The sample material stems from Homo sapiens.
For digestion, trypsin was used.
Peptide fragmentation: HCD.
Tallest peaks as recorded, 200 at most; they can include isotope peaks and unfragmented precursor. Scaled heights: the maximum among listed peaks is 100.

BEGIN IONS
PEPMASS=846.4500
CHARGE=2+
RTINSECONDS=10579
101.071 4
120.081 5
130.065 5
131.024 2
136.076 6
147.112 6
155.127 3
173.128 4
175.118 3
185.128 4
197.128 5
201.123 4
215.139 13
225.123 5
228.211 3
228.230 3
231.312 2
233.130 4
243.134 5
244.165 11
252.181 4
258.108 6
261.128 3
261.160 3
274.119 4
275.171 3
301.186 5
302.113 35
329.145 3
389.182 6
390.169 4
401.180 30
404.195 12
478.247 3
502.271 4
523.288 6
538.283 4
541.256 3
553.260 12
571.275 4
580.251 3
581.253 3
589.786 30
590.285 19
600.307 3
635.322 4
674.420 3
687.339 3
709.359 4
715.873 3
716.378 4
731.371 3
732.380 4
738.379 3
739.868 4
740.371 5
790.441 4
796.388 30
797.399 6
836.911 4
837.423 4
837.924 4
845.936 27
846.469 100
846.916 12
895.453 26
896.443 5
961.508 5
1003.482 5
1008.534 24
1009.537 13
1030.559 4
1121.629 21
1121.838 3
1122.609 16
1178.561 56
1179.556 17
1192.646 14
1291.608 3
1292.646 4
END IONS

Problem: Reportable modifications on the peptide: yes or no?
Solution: The answer is no.

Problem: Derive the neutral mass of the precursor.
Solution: 1690.885 Da = 2 × (m/z − 1.00728).

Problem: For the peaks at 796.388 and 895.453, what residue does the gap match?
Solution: The peaks are 99.065 apart, matching valine (V) with residue mass 99.068.

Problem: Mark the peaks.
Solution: 147.112 y1 +K | 275.171 y2 +Q | 523.288 y4 +TF | 709.359 y6 +AD | 796.388 y7 +S | 895.453 y8 +V | 1008.534 y9 +L | 1121.629 y10 +L | 1192.646 y11 +A | 243.134 b2 +EL | 571.275 b5 +EQA | 716.378 y13-H2O++ | 225.123 b2-H2O | 553.260 b5-H2O | 215.139 a2 | 837.924 p-NH3++ | 329.145 int(EQA) | 101.071 imm. Q | 120.081 imm. F | 1009.537 y9 13C

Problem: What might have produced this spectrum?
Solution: ELEQALLVSADTFQK
Match probability: 0.99
Alternative assignments: none

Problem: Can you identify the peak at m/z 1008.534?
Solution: The peak at m/z 1008.534 is assigned to y9, which represents the last 9 residues (LVSADTFQK), charge 1+.